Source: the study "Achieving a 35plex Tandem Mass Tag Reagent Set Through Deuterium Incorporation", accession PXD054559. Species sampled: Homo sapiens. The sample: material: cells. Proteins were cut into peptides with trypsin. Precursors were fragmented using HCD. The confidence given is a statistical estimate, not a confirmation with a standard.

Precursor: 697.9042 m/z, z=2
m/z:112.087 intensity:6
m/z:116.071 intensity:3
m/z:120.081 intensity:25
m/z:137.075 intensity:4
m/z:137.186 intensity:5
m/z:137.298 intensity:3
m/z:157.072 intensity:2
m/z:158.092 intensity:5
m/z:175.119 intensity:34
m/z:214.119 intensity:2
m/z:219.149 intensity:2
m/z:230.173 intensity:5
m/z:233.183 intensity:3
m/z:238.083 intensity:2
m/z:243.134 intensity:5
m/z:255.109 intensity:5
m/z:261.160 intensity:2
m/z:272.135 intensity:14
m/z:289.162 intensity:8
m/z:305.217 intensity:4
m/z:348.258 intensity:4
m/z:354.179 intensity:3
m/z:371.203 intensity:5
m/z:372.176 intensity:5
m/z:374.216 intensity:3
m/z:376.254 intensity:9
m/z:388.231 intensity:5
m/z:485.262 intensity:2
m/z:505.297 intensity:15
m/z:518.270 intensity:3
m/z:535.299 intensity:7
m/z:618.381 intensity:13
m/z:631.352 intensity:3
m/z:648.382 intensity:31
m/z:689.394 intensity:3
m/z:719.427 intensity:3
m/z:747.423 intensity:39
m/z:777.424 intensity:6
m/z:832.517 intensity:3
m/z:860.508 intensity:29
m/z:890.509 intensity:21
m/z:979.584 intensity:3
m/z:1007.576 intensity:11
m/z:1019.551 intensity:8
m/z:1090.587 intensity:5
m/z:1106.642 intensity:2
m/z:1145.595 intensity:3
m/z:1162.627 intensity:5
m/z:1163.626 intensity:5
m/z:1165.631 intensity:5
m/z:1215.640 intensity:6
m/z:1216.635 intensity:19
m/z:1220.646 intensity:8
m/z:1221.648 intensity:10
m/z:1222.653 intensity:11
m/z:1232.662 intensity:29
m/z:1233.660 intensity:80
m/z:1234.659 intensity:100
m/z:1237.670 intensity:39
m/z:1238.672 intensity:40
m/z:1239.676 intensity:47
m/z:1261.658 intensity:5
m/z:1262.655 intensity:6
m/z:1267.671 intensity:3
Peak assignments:
- y1+ +R, 175.119
- y2+ +N, 289.162
- y3+ +V, 388.231
- y4+ +F, 535.299
- y5+ +L, 648.382
- y6+ +E, 777.424
- y7+ +I, 890.509
- y8+ +E, 1019.551
- b1+ +[TMTpro]-A, 376.254
- b2+ +E, 505.297
- b3+ +I, 618.381
- b4+ +E, 747.423
- b5+ +L, 860.508
- b6+ +F, 1007.576
- b7+ +V, 1106.642
- y1-NH3+, 158.092
- y2-NH3+, 272.135
- y3-NH3+, 371.203
- y4-NH3+, 518.270
- y5-NH3+, 631.352
- a1+, 348.258
- a4+, 719.427
- a6+, 979.584
- precursor-NH3++, 689.394
- EIE internal, 372.176
- EIEL internal, 485.262
- imm. R-NH3, 112.087
- imm. F, 120.081
- intact tag, 305.217
Candidate: [TMTpro]-AEIELFVNR - 99%
Modifications: a TMTpro tag on the N-terminus
Calculated mass: 1393.7890 Da
Error: +3.5 ppm
Intensity explained: 40%
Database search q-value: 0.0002
Taxon: Homo sapiens
Measured neutral mass: 1393.794 Da